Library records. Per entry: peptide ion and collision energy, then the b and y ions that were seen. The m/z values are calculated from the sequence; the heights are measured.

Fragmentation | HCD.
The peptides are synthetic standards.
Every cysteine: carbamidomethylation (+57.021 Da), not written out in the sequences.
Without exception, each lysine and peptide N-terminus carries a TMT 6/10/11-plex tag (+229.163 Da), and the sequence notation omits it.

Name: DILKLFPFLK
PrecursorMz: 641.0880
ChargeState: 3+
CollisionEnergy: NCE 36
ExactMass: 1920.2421
masses: [345.197,367.244,376.276,440.778,458.281,464.815,489.360,521.357,571.365,594.891,636.428,643.418,675.949,716.952,732.491,733.481,773.494,789.033,880.549,928.623,993.633,1041.707,1188.776]
heights: [15,6,19,1,10,34,17,61,8,96,13,4,7,12,12,100,9,12,21,6,9,7,9]
ann: ["b1","y4^2","y1","y5^2","b2","b4^2","y2","b5^2","b3","b6^2","y3","b7^2","y7^2","b8^2","y8^2","y4","b9^2","y9^2","y5","b4","y6","b5","b6"]

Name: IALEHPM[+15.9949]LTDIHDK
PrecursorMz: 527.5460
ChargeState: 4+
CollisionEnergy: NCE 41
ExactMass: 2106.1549
masses: [314.684,343.254,371.226,376.276,397.242,414.291,428.740,445.768,479.264,491.303,519.286,527.375,535.806,575.828,609.323,626.352,628.362,656.418,657.850,683.866,741.446,793.477,856.473,957.520,1070.604]
heights: [75,18,12,62,27,40,4,6,6,100,13,41,6,3,2,6,27,93,2,13,7,28,5,4,2]
ann: ["y3^2","b1","y4^2","y1","b5^2","b2","y5^2","b6^2","y6^2","y2","b7^2","b3","y7^2","b8^2","y8^2","b9^2","y3","b4","y9^2","b10^2","y4","b5","y5","y6","y7"]

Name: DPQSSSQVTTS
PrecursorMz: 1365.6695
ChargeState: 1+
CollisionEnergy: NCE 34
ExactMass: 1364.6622
masses: [345.197,442.250,570.308,657.341,744.373,831.405,959.463,1021.480,1058.532,1159.579,1260.627]
heights: [100,5,31,23,23,21,67,14,42,17,8]
ann: ["b1","b2","b3","b4","b5","b6","b7","y10","b8","b9","b10"]

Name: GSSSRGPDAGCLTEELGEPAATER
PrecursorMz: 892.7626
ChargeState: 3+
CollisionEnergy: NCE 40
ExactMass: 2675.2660
masses: [175.119,287.192,304.162,322.672,352.698,374.224,381.209,387.193,405.209,461.256,476.246,487.249,547.283,548.288,551.278,631.293,644.336,687.835,704.389,738.359,773.379,802.880,830.400,867.402,923.944,943.484,952.455,973.490,1016.976,1072.527,1101.549,1201.570,1251.584,1261.579,1302.617,1415.701,1632.753,1703.791]
heights: [51,6,5,4,11,5,3,2,7,5,10,100,7,10,6,25,83,14,3,18,7,32,38,45,10,29,16,16,20,22,5,15,5,16,17,6,3,11]
ann: ["y1","b1","y2","y6^2","b5^2","b2","b6^2","y7^2","y3","b3","y4","b8^2","y5","b4","b10^2","b11^2","y6","b12^2","b5","b13^2","y7","b14^2","y8","b15^2","b16^2","y9","b17^2","b8","b18^2","y10","b10","y11","b23^2","b11","y12","y13","y15","y16"]

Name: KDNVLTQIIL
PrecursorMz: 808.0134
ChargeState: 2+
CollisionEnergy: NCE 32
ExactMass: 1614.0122
masses: [245.186,514.829,565.353,629.382,685.924,702.455,742.466,915.566,1028.651,1129.698,1257.757]
heights: [3,14,17,100,54,2,11,3,3,2,3]
ann: ["y2","b5^2","b6^2","b7^2","b8^2","b2","b9^2","b4","b5","b6","b7"]

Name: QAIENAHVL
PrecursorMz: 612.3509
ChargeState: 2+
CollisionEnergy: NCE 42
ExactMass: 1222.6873
masses: [231.170,358.229,368.229,429.266,497.269,542.350,671.393,785.435,856.473]
heights: [4,28,5,51,3,45,56,100,67]
ann: ["y2","b1","y3","b2","b7^2","b3","b4","b5","b6"]

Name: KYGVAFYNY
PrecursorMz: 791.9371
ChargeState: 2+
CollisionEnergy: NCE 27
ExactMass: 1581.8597
masses: [182.081,296.124,453.794,459.187,489.313,562.847,587.428,606.256,644.379,701.400,750.491,807.513,906.581,977.618,996.446,1124.687,1287.750,1401.793]
heights: [2,11,14,4,42,80,9,2,69,100,4,5,16,23,2,25,12,2]
ann: ["y1","y2","b4^2","y3","b5^2","b6^2","b1","y4","b7^2","b8^2","b2","b3","b4","b5","y8","b6","b7","b8"]

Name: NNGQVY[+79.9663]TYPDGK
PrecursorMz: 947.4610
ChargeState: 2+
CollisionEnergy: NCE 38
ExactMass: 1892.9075
masses: [344.213,376.276,433.297,458.256,515.278,548.324,643.336,645.377,742.405,808.440,909.488,985.434,1086.482,1152.518,1249.545,1251.586,1436.666,1461.625,1550.709]
heights: [19,15,100,16,12,3,35,58,21,14,10,8,6,7,6,3,3,6,2]
ann: ["b1","y1","y2","b2","b3","y3","b4","y4","b5","y5","y6","b6","b7","y7","b8","y8","y10","b10","y11"]

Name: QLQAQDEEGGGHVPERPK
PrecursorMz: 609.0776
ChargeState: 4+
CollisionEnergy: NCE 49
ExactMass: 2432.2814
masses: [315.218,358.229,376.276,428.266,471.313,473.328,477.800,546.330,574.841,599.371,603.351,629.430,631.862,670.409,696.383,798.467,855.525,913.494,954.593]
heights: [3,100,8,17,63,32,6,1,1,52,2,3,6,13,2,4,24,5,5]
ann: ["y3^2","b1","y1","y5^2","b2","y2","y6^2","y7^2","y8^2","b3","y9^2","y3","y10^2","b4","y11^2","b5","y5","b6","y6"]

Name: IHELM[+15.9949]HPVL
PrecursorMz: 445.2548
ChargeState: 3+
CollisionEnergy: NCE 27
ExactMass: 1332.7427
masses: [132.102,231.170,240.660,305.182,328.223,343.254,361.724,435.241,465.282,480.313,496.255,503.771,552.297,601.831,609.356,612.317,722.440,725.401,854.444,869.475]
heights: [8,5,15,19,21,8,11,30,1,19,1,100,3,7,8,3,7,3,3,21]
ann: ["y1","y2","b2^2","b3^2","y3","b1","b4^2","b5^2","y4","b2","y8^2","b6^2","b7^2","b8^2","b3","y5","b4","y6","y7","b5"]

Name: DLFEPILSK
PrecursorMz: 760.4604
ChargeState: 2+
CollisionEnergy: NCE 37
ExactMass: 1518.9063
masses: [345.197,376.276,458.281,463.308,576.392,605.350,689.476,734.392,786.529,831.445,915.571,944.529,1057.613,1062.640,1144.645,1175.724]
heights: [74,26,53,45,37,53,7,86,100,15,16,17,10,14,4,9]
ann: ["b1","y1","b2","y2","y3","b3","y4","b4","y5","b5","y6","b6","b7","y7","b8","y8"]

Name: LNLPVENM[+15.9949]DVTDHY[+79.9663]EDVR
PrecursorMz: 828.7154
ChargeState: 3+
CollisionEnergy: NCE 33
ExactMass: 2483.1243
masses: [175.119,274.187,343.254,389.214,449.676,457.297,507.190,518.257,557.714,570.381,607.248,664.761,667.434,738.279,761.287,766.502,895.545,898.345,957.882,1009.588,1013.372,1105.979,1114.420,1213.489,1271.650,1328.516]
heights: [11,100,10,2,10,11,5,3,10,38,7,3,3,3,7,19,15,11,2,7,5,14,14,3,3,5]
ann: ["y1","y2","b1","y3","y6^2","b2","y7^2","y4","y8^2","b3","y9^2","y10^2","b4","y11^2","y5","b5","b6","y6","y15^2","b7","y7","b16^2","y8","y9","b9","y10"]

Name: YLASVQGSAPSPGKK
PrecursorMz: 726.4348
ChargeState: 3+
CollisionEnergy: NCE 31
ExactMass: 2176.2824
masses: [367.270,376.276,393.234,444.308,487.824,506.318,536.350,571.869,577.355,615.385,643.895,664.387,707.925,757.459,763.455,790.555,800.975,836.493,887.608,891.514,893.035,901.514,948.535,1035.567,1071.693,1106.604,1142.730,1229.762,1286.783,1290.689,1414.842]
heights: [1,8,19,37,2,18,100,20,19,9,20,30,25,12,33,4,20,22,29,15,19,5,8,15,47,23,5,1,6,5,3]
ann: ["y2^2","y1","b1","y4^2","y5^2","b2","y6^2","y7^2","b3","y8^2","y9^2","b4","y10^2","y11^2","b5","y3","y12^2","y13^2","y4","b6","y14^2","b14^2","b7","b8","y6","b9","y7","y8","y9","b11","y10"]